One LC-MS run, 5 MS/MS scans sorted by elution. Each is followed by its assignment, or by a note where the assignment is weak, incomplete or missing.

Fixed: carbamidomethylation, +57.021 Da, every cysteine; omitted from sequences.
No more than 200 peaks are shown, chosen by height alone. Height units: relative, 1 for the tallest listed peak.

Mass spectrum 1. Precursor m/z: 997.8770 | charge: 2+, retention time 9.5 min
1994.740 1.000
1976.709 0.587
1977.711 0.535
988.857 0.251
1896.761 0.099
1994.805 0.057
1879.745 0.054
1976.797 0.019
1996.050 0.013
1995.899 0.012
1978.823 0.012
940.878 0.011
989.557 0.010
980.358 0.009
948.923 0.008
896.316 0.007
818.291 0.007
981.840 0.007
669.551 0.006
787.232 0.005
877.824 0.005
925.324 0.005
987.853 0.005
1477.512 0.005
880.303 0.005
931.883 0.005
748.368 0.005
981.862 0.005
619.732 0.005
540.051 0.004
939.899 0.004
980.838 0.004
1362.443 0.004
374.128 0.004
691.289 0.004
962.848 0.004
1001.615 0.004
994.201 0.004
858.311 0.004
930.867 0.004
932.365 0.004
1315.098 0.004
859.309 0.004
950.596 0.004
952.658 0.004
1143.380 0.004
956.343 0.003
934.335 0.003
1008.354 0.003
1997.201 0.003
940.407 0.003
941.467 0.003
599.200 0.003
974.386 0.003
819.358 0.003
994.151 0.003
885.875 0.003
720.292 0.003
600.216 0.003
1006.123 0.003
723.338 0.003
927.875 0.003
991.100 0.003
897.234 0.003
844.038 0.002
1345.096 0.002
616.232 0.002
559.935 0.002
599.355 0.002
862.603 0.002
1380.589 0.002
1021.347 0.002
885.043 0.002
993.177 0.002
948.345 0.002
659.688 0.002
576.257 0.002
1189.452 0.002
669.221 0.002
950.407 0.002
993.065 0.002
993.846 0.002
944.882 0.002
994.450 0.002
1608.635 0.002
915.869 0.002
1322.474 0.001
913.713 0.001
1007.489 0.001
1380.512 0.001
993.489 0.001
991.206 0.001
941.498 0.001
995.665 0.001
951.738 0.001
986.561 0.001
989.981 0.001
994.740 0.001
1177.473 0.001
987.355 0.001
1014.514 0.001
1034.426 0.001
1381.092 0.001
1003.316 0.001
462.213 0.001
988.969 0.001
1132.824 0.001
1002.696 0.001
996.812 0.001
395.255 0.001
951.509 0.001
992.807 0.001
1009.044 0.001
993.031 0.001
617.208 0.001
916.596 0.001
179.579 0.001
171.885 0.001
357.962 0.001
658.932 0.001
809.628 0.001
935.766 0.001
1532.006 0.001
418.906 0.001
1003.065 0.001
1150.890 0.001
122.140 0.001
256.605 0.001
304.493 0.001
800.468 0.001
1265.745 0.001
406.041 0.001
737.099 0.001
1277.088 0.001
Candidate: QNGSNDSDRYS[Phospho]DNEEGK
Confidence: unlikely
Lower-ranked matches: QNGSNDSDRY[Phospho]SDNEEGK (unlikely); QNGSNDS[Phospho]DRYSDNEEGK (unlikely); QNGS[Phospho]NDSDRYSDNEEGK (unlikely)
Localization is not certain.
Observed mass: 1993.739 Da
Peak annotations for the leading candidate: 1994.740 = p, 988.857 = p-H2O 2+, 896.316 = b15 2+, 818.291 = b8, 925.324 = y16-NH3 2+, 1477.512 = y12-NH3, 691.289 = y6, 599.200 = b6-NH3, 974.386 = b9, 616.232 = b6, 1021.347 = y8, 576.257 = y5, 1177.473 = y9, 462.213 = y4

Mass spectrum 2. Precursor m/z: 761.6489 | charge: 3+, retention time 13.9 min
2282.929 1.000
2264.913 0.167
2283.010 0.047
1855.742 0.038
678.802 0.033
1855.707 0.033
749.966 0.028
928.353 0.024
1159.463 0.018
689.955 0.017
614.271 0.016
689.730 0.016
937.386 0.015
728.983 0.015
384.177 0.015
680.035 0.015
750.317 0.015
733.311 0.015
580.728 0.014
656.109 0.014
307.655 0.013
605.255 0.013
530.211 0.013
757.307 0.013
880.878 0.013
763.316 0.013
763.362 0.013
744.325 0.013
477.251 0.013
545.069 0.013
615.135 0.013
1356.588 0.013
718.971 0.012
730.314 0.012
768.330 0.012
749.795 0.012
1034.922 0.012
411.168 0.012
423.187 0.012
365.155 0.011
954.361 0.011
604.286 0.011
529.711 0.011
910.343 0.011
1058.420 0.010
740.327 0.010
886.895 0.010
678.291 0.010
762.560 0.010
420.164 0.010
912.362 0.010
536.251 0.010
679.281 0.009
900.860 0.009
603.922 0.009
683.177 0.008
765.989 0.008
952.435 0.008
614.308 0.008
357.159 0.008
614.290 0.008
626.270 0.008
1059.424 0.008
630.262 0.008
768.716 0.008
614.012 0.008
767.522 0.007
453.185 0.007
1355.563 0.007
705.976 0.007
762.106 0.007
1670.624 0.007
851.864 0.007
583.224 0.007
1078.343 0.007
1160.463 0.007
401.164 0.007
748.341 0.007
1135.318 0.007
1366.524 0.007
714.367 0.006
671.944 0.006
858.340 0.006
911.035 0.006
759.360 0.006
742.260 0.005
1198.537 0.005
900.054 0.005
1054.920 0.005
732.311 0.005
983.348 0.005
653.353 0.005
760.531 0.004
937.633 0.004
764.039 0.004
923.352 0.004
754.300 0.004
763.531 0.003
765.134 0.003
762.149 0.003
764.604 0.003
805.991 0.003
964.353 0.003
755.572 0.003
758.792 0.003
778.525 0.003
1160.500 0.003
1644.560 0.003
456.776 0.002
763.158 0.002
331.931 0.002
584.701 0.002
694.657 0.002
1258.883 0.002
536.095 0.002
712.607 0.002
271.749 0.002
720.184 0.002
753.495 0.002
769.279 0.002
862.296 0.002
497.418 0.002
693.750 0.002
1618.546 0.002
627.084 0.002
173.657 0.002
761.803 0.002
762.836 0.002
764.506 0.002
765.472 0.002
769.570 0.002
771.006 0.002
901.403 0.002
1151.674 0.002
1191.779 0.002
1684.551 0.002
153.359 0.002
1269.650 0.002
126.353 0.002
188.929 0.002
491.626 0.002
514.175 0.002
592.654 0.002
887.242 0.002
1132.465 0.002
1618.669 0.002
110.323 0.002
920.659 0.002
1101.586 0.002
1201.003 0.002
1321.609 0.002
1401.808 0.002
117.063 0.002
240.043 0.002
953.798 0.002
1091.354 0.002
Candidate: ESGHGNSVCPVTSNY[Phospho]HSSQR
Confidence: probable
Formula: C88H136N31O37PS
Matched intensity: 55%
Observed mass: 2281.925 Da
Peak annotations: 2282.929 = p, 1855.742 = y16-NH3, 928.353 = b9, 1159.463 = y9, 728.983 = p-H3PO4 3+, 750.317 = b8-H2O, 307.655 = y5 2+, 530.211 = y8 2+ M+1, 477.251 = y4, 768.330 = b8, 749.795 = y12-NH3 2+, 411.168 = b4, 954.361 = y7-NH3, 529.711 = y8 2+, 910.343 = b9-H2O, 1058.420 = y8, 678.291 = y11 2+, 420.164 = y6-H2O 2+, 614.308 = y5, 1059.424 = y8 M+1, 1355.563 = y11, 1160.463 = y9 M+1, 1054.920 = b19 2+

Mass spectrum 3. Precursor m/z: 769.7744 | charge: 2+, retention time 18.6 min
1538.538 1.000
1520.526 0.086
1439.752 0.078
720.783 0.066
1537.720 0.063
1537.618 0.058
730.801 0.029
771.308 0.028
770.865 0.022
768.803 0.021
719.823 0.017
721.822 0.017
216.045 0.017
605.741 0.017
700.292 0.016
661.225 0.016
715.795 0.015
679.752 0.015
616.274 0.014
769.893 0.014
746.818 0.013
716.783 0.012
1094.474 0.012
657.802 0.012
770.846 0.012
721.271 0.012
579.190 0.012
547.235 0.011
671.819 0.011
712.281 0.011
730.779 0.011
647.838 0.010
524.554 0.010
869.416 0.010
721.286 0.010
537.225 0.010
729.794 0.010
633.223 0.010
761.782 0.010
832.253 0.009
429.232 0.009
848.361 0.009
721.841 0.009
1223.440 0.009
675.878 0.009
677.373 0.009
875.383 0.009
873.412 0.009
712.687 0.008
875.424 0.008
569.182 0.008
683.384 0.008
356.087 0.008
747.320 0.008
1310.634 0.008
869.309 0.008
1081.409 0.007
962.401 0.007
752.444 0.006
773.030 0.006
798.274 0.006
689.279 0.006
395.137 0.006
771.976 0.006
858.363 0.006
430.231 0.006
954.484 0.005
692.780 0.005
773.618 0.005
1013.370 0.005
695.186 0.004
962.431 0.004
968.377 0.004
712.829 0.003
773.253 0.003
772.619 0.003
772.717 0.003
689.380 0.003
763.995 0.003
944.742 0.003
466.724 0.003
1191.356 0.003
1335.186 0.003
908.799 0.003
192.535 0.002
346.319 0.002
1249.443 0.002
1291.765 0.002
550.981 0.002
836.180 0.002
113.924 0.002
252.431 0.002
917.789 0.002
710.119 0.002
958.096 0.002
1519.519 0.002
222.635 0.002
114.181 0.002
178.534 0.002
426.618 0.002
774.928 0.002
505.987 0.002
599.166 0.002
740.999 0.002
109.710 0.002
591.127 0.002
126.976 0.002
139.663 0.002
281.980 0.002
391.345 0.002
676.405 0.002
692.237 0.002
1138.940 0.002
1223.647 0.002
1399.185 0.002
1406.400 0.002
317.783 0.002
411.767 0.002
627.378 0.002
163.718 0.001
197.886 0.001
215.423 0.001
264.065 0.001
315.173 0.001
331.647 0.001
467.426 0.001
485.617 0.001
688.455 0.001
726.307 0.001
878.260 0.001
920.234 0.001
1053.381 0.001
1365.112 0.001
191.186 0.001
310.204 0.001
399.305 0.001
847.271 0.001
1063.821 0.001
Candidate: YS[Phospho]DMSSVY[Phospho]RDR
Confidence: unlikely
Lower-ranked matches: YS[Phospho]DMSS[Phospho]VYRDR (unlikely); YS[Phospho]DMS[Phospho]SVYRDR (unlikely)
Localization is not certain.
Observed mass: 1537.534 Da
Peak annotations for the leading candidate: 1538.538 = p, 720.783 = p-H3PO4 2+, 547.235 = y8 2+, 721.286 = p-H3PO4 2+ M+1, 832.253 = b7-H2O, 875.383 = y6, 962.401 = y7, 689.279 = y4, 858.363 = y6-NH3

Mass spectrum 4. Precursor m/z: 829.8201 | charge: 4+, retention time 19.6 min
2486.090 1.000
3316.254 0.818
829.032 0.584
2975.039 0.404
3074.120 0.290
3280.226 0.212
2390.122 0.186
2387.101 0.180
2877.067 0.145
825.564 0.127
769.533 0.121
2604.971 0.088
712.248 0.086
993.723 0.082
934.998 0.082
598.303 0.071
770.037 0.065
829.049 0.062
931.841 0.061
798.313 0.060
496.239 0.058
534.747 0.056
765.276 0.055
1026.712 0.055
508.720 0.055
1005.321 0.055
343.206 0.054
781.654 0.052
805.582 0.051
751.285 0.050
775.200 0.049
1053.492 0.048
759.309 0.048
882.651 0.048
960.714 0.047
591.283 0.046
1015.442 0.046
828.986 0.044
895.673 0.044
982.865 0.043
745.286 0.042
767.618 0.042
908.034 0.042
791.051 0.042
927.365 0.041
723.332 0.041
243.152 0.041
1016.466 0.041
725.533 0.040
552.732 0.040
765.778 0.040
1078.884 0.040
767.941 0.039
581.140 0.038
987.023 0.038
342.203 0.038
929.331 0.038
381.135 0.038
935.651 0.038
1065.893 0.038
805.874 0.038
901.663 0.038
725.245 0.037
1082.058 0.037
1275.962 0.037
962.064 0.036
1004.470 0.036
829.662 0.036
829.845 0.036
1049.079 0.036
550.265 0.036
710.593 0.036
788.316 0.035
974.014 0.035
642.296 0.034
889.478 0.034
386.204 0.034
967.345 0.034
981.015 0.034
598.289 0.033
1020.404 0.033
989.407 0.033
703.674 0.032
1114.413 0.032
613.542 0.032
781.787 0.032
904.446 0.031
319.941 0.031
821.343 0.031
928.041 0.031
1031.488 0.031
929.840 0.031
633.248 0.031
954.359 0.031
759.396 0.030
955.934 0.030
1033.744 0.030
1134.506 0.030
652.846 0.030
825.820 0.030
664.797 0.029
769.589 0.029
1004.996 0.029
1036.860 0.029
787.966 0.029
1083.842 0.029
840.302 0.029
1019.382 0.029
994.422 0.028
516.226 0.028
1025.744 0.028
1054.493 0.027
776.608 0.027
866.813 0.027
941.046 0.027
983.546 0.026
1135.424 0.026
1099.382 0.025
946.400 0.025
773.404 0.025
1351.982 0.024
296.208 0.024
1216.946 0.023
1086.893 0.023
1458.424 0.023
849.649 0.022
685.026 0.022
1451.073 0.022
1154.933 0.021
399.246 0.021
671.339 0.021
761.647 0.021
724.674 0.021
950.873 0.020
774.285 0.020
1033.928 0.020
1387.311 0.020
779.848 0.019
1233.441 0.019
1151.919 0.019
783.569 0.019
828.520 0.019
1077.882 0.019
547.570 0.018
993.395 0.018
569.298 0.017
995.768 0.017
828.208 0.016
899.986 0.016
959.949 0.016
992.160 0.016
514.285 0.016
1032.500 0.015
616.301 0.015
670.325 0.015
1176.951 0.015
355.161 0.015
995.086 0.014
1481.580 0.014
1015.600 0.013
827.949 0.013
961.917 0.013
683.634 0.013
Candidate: not identified
Observed mass: 3315.251 Da

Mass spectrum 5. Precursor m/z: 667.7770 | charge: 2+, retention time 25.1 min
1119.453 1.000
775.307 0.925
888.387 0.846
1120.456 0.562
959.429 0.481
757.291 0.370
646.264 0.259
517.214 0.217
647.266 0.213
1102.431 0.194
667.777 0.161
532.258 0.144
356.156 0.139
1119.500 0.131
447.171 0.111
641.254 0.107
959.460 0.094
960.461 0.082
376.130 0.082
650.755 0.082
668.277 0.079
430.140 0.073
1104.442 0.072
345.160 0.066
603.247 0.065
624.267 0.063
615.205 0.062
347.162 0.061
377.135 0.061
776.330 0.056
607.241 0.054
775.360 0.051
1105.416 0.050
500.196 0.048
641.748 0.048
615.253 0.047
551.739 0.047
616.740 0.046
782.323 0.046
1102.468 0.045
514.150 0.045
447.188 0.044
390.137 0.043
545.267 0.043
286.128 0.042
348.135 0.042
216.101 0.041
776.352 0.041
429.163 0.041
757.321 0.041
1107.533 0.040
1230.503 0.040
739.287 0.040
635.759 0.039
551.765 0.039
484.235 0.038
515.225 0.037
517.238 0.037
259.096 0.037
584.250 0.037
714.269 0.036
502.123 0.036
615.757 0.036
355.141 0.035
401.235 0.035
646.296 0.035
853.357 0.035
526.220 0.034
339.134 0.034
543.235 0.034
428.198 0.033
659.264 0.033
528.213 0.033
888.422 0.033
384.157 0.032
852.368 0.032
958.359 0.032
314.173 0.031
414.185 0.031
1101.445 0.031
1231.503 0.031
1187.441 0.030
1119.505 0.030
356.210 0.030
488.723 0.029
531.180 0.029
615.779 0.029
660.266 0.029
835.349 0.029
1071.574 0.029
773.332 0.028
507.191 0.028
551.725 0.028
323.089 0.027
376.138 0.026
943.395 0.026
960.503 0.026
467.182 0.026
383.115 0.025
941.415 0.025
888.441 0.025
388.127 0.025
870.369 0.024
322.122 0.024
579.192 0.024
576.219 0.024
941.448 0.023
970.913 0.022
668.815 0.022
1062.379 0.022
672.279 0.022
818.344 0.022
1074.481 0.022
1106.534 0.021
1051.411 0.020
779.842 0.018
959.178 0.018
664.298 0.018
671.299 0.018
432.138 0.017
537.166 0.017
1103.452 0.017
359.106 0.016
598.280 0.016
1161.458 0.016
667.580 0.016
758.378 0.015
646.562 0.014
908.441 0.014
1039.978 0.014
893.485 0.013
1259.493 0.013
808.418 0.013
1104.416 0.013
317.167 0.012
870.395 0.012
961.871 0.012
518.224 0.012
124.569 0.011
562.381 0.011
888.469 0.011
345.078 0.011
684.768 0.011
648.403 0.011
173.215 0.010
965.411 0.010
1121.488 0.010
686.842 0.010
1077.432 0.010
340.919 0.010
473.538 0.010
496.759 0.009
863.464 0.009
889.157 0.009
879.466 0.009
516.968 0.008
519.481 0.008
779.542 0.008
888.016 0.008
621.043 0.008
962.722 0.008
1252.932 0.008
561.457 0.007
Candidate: SQCALEEY[Phospho]VR
Confidence: confident
Formula: C52H84N15O22PS
Matched intensity: 62%
Observed mass: 1333.539 Da
Peak annotations: 1119.453 = y8, 775.307 = y5, 888.387 = y6, 1120.456 = y8 M+1, 959.429 = y7, 757.291 = y5-H2O, 646.264 = y4, 517.214 = y3, 647.266 = y4 M+1, 1102.431 = y8-NH3, 667.777 = p 2+, 447.171 = b4, 376.130 = b3, 668.277 = p 2+ M+1, 430.140 = b4-NH3, 345.160 = int CAL, 624.267 = y9 2+, 615.205 = int LEEY[Phospho], 500.196 = y3-NH3, 615.253 = y9-H2O 2+, 348.135 = a3, 216.101 = b2, 429.163 = b4-H2O, 1230.503 = y9-NH3, 259.096 = int EE, 502.123 = int EEY[Phospho], 615.757 = y9-H2O 2+ M+1, 543.235 = b5-NH3, 659.264 = p-NH3 2+, 314.173 = int ALE, 1101.445 = y8-H2O, 1231.503 = y9-NH3 M+1, 551.725 = y8-NH3 2+, 941.415 = y7-H2O, 870.369 = y6-H2O, 672.279 = b6-NH3, 818.344 = b7, 359.106 = b3-NH3

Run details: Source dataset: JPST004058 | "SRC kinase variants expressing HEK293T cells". The biological source of the sample is Homo sapiens. Sample details: strain: HEK293T; material: cell lysate; extract: TiO2 phosphopeptide enrichment. The proteins were cleaved with trypsin.